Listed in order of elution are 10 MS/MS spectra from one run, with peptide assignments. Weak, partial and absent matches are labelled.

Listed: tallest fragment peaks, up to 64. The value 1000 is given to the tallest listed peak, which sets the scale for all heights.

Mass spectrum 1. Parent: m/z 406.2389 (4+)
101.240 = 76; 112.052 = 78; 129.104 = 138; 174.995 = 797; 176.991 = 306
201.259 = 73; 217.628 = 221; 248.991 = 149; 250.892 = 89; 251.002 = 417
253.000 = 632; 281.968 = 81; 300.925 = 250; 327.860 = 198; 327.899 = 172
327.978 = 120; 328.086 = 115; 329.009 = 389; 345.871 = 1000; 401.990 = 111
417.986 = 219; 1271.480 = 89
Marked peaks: none
Likeliest peptide: unassigned

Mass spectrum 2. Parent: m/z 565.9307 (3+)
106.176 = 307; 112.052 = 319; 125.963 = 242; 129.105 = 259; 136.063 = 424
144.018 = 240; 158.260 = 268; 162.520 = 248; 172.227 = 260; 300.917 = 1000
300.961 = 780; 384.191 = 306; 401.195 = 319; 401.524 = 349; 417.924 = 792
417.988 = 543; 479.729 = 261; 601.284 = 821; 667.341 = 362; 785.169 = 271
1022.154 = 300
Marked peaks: none
Likeliest peptide: no peptide assigned

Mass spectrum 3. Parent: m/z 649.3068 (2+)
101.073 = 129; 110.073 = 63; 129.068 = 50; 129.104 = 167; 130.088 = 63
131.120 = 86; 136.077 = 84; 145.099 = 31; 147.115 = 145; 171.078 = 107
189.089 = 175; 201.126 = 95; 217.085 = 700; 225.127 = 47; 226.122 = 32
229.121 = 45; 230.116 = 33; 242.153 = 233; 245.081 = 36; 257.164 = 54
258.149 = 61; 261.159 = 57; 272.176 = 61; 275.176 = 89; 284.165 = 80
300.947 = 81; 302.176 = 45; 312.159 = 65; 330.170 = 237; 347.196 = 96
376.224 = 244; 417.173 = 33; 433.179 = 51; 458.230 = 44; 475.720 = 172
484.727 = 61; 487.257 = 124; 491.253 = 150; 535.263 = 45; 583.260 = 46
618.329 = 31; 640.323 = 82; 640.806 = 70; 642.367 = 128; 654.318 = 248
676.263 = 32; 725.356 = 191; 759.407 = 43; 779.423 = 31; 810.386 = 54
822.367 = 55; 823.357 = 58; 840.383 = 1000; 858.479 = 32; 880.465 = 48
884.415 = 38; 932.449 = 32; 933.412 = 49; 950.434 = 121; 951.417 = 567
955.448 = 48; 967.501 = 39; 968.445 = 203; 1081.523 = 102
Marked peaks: none
Likeliest peptide: none found

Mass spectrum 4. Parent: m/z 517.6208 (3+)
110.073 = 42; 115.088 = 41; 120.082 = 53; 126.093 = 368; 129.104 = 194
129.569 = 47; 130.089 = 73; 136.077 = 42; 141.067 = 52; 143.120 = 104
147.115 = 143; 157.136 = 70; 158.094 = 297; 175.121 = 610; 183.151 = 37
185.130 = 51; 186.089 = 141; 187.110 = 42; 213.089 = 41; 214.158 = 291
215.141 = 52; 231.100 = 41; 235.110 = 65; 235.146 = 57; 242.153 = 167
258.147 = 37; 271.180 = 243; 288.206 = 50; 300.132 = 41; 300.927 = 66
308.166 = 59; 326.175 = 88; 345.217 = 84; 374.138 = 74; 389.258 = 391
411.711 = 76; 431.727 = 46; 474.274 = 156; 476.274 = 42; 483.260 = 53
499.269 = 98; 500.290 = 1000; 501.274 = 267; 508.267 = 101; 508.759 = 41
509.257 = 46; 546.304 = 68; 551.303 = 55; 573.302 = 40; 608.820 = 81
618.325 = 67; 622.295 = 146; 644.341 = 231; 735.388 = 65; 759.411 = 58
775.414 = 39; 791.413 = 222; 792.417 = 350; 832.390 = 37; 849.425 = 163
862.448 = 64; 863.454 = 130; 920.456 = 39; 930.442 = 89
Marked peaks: none
Likeliest peptide: no reliable match

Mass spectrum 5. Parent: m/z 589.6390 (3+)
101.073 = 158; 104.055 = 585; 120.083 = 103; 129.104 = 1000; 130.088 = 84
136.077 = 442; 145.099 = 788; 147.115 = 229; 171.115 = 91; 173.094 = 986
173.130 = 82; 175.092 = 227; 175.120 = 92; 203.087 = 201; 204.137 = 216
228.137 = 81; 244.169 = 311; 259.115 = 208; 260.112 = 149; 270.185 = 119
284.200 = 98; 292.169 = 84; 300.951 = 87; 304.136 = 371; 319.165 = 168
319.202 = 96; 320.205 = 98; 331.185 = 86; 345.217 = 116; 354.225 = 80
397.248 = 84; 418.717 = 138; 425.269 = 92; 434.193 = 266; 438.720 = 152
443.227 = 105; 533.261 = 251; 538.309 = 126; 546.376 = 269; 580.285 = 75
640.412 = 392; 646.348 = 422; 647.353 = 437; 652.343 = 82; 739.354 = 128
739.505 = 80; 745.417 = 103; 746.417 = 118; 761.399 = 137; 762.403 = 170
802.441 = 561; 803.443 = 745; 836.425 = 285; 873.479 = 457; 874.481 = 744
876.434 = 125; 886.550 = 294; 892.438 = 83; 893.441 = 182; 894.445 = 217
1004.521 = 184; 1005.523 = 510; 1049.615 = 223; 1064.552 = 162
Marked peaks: none
Likeliest peptide: unknown

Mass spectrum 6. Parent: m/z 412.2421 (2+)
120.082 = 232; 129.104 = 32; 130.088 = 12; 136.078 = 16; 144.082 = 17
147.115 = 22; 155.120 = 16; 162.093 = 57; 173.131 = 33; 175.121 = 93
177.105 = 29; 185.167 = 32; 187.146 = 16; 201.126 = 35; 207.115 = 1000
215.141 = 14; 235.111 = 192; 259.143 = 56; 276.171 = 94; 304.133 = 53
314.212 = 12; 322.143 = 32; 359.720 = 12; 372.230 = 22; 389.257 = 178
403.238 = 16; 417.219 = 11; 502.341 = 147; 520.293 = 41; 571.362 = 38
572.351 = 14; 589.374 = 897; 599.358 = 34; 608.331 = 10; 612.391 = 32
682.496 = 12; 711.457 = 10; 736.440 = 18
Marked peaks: 175.121 -> y1 +R; 276.171 -> y2 +T; 389.257 -> y3 +I; 502.341 -> y4 +L; 589.374 -> y5 +S; 736.440 -> y6 +F; 235.111 -> b2 +SF; 322.143 -> b3 +S; 259.143 -> y2-NH3; 372.230 -> y3-NH3; 571.362 -> y5-H2O; 572.351 -> y5-NH3; 359.720 -> y6-H2O(2+); 304.133 -> b3-H2O; 417.219 -> b4-H2O; 207.115 -> a2; 403.238 -> precursor-H2O(2+); 173.131 -> int SL-CO; 187.146 -> int IT-CO; 201.126 -> int SL; 215.141 -> int IT; 314.212 -> int SLI; 120.082 -> immonium F
Likeliest peptide: SFSLITR (prob. 95%)
Modified residues: none
Calculated monoisotopic mass: 822.4600 Da
Intensity explained: 90%
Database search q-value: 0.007

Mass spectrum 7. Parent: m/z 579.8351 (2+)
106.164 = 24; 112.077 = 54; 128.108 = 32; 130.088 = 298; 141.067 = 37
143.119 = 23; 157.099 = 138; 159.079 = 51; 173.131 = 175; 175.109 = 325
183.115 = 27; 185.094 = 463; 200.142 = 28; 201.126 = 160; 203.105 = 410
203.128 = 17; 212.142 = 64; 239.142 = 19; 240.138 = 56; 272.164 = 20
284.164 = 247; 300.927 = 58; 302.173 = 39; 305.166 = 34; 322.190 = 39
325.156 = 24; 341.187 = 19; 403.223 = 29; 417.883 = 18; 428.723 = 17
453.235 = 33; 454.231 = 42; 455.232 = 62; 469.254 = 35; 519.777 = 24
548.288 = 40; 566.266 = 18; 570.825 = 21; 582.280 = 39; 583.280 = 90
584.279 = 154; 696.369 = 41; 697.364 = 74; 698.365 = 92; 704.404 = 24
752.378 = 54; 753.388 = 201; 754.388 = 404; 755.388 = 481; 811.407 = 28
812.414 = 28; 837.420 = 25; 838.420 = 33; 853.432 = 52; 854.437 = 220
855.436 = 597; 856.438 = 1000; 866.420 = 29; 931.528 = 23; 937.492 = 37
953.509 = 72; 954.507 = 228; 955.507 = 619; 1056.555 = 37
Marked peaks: 302.173 -> y5(2+); 704.404 -> y6 +T; 931.528 -> y8 +NL; 325.156 -> b3-NH3; 200.142 -> a2; 570.825 -> precursor-H2O(2+)
Likeliest peptide: QVNLTLDLSR (prob. 30%); none of these (prob. 70%)

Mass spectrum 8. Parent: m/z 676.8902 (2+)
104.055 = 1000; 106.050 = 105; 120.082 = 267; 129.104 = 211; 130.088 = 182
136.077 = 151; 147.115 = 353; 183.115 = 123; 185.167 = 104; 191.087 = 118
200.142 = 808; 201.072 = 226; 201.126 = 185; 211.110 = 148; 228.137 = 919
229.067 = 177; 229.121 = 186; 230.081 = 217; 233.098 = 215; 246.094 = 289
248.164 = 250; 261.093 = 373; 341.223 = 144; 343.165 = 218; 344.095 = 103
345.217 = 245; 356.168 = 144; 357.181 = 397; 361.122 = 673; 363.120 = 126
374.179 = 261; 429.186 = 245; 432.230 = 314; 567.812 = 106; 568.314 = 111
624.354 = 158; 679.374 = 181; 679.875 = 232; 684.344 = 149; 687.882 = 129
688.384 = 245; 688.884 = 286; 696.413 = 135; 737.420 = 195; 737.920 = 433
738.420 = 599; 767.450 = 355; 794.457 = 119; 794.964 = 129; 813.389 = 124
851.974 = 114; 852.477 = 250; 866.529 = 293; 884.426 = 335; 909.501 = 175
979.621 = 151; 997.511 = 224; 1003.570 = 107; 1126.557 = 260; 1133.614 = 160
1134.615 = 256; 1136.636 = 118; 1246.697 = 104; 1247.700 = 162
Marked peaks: 147.115 -> y1 +K; 696.413 -> y6; 767.450 -> y7 +A; 261.093 -> b2 +EM; 374.179 -> b3 +L; 129.104 -> y1-H2O; 130.088 -> y1-NH3; 356.168 -> b3-H2O; 233.098 -> a2; 104.055 -> immonium M
Likeliest peptide: EMLLVAHELGLK (prob. 80%); none of these (prob. 20%)

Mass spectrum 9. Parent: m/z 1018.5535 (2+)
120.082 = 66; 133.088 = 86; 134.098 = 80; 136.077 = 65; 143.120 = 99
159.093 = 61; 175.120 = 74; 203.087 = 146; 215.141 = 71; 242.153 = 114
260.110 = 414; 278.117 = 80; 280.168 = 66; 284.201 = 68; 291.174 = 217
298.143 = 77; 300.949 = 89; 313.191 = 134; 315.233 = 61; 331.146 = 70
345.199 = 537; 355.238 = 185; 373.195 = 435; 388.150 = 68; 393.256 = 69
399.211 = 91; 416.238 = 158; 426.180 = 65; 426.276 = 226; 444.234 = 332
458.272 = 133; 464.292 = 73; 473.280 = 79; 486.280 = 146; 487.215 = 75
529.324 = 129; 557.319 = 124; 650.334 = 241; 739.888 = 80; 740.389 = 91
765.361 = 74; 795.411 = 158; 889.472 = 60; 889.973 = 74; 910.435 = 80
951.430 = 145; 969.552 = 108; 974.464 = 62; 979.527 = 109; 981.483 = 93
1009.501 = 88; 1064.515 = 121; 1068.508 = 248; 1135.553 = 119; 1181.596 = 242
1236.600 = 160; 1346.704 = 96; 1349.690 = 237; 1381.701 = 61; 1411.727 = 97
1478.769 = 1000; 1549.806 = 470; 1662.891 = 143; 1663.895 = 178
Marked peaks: none
Likeliest peptide: none found

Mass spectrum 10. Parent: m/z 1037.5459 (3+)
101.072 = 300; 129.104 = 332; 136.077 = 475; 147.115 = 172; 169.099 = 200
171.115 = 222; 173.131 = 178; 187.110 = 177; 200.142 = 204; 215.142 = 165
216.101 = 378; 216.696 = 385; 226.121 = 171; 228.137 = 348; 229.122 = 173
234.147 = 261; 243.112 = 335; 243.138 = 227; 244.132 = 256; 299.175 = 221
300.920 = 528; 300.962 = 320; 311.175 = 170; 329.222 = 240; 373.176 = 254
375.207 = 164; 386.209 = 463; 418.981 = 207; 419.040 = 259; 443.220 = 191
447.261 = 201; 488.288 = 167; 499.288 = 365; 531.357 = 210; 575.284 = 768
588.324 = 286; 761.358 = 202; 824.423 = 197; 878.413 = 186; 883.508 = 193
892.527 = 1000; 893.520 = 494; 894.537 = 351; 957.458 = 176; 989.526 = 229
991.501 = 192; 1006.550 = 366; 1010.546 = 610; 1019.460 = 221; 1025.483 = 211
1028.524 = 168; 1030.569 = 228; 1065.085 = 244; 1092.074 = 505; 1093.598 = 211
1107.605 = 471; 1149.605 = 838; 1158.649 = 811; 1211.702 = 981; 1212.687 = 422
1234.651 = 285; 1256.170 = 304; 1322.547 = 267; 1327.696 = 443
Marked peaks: none
Likeliest peptide: unknown

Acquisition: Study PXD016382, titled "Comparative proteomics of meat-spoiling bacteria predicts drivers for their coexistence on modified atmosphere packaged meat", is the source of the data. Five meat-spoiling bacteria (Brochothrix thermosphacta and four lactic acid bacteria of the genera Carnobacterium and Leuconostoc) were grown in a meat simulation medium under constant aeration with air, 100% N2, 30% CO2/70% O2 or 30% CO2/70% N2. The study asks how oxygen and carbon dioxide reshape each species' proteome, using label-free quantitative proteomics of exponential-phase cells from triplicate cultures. Sample conditions: material: bacterial cells; medium: meat simulation medium; time: exponential growth phase. Protease: trypsin. Run on Q Exactive HF-X, fragmented with HCD.